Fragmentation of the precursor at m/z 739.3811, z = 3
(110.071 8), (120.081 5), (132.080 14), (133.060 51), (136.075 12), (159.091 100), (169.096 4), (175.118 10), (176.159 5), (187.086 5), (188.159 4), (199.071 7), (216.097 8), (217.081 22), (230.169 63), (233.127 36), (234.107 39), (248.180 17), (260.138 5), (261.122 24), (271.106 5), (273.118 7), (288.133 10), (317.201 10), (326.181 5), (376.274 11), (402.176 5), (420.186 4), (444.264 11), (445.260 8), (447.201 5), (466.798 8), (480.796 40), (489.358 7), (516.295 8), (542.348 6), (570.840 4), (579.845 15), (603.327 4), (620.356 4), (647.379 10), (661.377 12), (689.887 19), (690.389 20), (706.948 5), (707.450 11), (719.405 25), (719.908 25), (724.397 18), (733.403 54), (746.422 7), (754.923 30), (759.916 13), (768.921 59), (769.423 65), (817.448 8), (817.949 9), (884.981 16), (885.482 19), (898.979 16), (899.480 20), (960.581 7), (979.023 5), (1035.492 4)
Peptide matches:
1) [+229.1629]-SQASK[+229.1629]PTYGSAPYWTN 99%
Share of listed intensity explained: 73%
Cleavages seen: 14 of 15
Species: Mus musculus
Precursor neutral mass: 2215.121 Da
Assignments:
(110.071 8) (none), (120.081 5) (none), (132.080 14) (none), (133.060 51) (y1), (136.075 12) (imm. Y), (159.091 100) (imm. W), (169.096 4) (internal AP), (175.118 10) (none), (176.159 5) (none), (187.086 5) (none), (188.159 4) (none), (199.071 7) (none), (216.097 8) (y2-H2O), (217.081 22) (y2-NH3), (230.169 63) (whole tag), (233.127 36) (internal PY-CO), (234.107 39) (y2), (248.180 17) (none), (260.138 5) (internal WT-CO), (261.122 24) (internal PY), (271.106 5) (none), (273.118 7) (none), (288.133 10) (internal WT), (317.201 10) (b1), (326.181 5) (none), (376.274 11) (none), (402.176 5) (y3-H2O), (420.186 4) (y3), (444.264 11) (none), (445.260 8) (b2), (447.201 5) (internal PYW), (466.798 8) (none), (480.796 40) (b5++), (489.358 7) (none), (516.295 8) (b3), (542.348 6) (internal SK[+229.1629]P), (570.840 4) (b7-H2O++), (579.845 15) (b7++), (603.327 4) (b4), (620.356 4) (none), (647.379 10) (none), (661.377 12) (b8++), (689.887 19) (b9++), (690.389 20) (b9++ 13C), (706.948 5) (none), (707.450 11) (none), (719.405 25) (none), (719.908 25) (none), (724.397 18) (b10-H2O++), (733.403 54) (b10++), (746.422 7) (none), (754.923 30) (none), (759.916 13) (b11-H2O++), (768.921 59) (b11++), (769.423 65) (b11++ 13C), (817.448 8) (b12++), (817.949 9) (b12++ 13C), (884.981 16) (none), (885.482 19) (none), (898.979 16) (b13++), (899.480 20) (b13++ 13C), (960.581 7) (b5), (979.023 5) (none), (1035.492 4) (none)

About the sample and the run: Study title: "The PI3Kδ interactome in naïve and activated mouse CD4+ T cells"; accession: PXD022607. The sample derives from Mus musculus. The sample was digested using trypsin. Run on Q Exactive Plus, fragmented with HCD.